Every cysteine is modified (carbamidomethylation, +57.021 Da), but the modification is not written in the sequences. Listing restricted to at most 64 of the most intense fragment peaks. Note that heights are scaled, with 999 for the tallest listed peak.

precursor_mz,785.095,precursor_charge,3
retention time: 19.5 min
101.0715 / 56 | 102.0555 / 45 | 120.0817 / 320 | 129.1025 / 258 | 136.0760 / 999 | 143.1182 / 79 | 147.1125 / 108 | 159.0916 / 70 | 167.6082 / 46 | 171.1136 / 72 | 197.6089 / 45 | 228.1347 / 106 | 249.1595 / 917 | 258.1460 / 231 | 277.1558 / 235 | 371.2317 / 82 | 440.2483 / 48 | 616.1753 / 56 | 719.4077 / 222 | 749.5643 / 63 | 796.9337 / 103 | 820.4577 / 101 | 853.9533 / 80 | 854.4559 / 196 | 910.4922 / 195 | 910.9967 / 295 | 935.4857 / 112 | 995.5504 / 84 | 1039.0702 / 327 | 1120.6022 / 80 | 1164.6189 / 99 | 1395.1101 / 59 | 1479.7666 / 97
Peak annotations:
147.1125 y1 +K
719.4077 y6
820.4577 y7 +T
935.4857 y8 +D
1164.6189 y10 +TK
1479.7666 y13 +SDI
796.9337 y14^2 +L
853.9533 y15^2 +N
910.4922 y16^2 +L
995.5504 y18^2 +GI
1039.0702 y19^2 +S
1120.6022 y20^2 +Y
277.1558 b2 +IY
129.1025 y1-18
371.2317 y3-17
249.1595 a2
143.1182 internal GI-28
171.1136 internal GI
228.1347 internal LN
258.1460 internal SGI
101.0715 immonium Q
120.0817 immonium F
136.0760 immonium Y
910.9967 y16^2 iso1
Candidate sequences:
1. IYSGILNLSDITKDTPFSQIK	very strong
PTMs: none; Share of listed intensity explained: 89%; Protein: Plasma kallikrein (KLKB1, P03952); Order not fixed by the main ion series: G4-I5, S9-I11, T12-K13, P16-I20

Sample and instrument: Sample species: Homo sapiens. Digested with trypsin. Fragmentation method: HCD.